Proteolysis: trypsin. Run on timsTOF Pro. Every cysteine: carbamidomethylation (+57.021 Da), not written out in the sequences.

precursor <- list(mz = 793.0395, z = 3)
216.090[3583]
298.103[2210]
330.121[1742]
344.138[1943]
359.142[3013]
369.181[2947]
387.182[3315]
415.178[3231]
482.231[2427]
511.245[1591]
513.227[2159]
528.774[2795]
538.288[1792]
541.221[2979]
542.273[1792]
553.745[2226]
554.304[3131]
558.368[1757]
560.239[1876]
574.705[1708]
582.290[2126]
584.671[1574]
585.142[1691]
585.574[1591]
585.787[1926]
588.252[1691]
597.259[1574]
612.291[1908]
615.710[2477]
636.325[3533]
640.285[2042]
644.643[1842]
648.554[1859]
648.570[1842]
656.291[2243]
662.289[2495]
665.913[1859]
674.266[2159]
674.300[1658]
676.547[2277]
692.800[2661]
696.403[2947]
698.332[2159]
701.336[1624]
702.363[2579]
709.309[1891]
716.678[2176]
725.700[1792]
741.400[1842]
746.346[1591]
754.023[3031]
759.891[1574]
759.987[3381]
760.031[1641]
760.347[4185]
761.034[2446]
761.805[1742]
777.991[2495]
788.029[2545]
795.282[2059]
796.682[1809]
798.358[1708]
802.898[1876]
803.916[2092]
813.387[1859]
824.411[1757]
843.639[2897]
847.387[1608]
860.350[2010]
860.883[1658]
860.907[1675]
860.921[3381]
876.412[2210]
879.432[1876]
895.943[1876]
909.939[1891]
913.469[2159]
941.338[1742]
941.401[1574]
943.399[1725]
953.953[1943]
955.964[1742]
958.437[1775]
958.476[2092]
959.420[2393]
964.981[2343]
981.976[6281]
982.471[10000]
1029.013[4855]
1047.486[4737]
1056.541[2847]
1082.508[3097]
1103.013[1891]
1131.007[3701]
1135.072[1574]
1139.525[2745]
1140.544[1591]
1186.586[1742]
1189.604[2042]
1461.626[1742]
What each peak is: 696.40 y6+ | 1056.54 y9+ | 528.77 y9++ | 636.33 y11++ | 802.90 y14++ | 909.94 y16++ | 981.98 y18++ | 1139.53 y21++ | 415.18 b4+ | 860.35 b9+ | 959.42 b10+ | 701.34 y12-NH3++ | 1131.01 y21-NH3++ | 541.22 b6-H2O+ | 640.29 b7-H2O+ | 941.40 b10-H2O+ | 387.18 a4+ | 982.47 y18++ isotope
Top hit: VN[Deamidated]AEGSVDSVFSQVCTHLDALK - 65%